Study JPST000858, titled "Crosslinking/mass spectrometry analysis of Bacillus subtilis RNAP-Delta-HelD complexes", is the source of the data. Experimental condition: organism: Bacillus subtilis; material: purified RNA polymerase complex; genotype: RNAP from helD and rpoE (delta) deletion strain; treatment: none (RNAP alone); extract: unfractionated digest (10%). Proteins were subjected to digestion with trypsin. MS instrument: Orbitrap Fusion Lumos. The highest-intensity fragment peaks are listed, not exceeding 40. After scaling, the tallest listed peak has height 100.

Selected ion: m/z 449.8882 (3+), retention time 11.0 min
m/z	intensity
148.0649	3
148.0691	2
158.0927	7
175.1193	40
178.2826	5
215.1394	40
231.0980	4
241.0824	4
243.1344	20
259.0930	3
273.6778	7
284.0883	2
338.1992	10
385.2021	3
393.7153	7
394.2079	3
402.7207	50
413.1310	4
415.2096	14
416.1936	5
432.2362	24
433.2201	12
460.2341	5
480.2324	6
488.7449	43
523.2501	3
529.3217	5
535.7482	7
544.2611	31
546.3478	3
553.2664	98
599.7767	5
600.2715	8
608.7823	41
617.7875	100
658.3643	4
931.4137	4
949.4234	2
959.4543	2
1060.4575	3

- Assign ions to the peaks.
  y1 +R 175.1193, y4 +SKR 546.3478, y4++ 273.6778, y5++ +E 338.1992, y6++ +E 402.7207, y7++ +D 460.2341, y8++ +G 488.7449, y9++ +E 553.2664, y10++ +E 617.7875, b2 +IE 243.1344, y1-NH3 158.0927, y4-NH3 529.3217, y5-NH3 658.3643, y6-H2O++ 393.7153, y6-NH3++ 394.2079, y8-NH3 959.4543, y8-NH3++ 480.2324, y9-H2O++ 544.2611, y10-H2O++ 608.7823, a2 215.1394, internal EE-CO 231.0980, internal EE-H2O 241.0824, internal EE 259.0930

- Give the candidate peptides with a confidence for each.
  - IEEGDEESKRR (99%)

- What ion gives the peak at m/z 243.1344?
  m/z 243.1344 is assigned as b2, that is, the first 2 residues (IE), charge 1+.

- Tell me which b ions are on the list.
  b2.